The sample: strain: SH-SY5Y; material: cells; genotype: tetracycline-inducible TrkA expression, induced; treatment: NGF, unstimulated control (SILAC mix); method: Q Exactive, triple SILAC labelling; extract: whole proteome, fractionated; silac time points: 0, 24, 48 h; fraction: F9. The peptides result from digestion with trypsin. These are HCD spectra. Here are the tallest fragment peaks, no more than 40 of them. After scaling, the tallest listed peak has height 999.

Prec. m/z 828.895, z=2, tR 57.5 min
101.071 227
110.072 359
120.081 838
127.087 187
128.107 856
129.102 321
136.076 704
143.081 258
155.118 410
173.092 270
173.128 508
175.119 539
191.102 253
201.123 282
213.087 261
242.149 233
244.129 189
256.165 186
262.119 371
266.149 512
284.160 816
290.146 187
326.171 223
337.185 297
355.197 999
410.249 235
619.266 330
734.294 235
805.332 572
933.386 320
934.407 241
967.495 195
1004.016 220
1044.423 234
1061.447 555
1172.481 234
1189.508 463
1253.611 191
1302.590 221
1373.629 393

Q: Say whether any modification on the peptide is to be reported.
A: Yes, specifically acetylation on the N-terminus.

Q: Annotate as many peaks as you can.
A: y(1) = 175.119; y(2) = 290.146; y(5) = 619.266; y(6) = 734.294; y(7) = 805.332; y(8) = 933.386; y(9) = 1061.447; y(10) = 1189.508; y(11) = 1302.590; y(12) = 1373.629; b(2) = 284.160; b(3) = 355.197; y(9)-17 = 1044.423; y(10)-17 = 1172.481; b(2)-18 = 266.149; b(3)-18 = 337.185; a(1) = 128.107; a(2) = 256.165; internal LQ = 242.149; imm(Q) = 101.071

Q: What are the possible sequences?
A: (ac)-IQALQQQADEAEDR, probability 0.99

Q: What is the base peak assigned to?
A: That peak, m/z 355.197, is b(3): the first 3 residues (IQA), charge 1+.

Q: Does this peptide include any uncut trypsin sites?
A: Count: 0.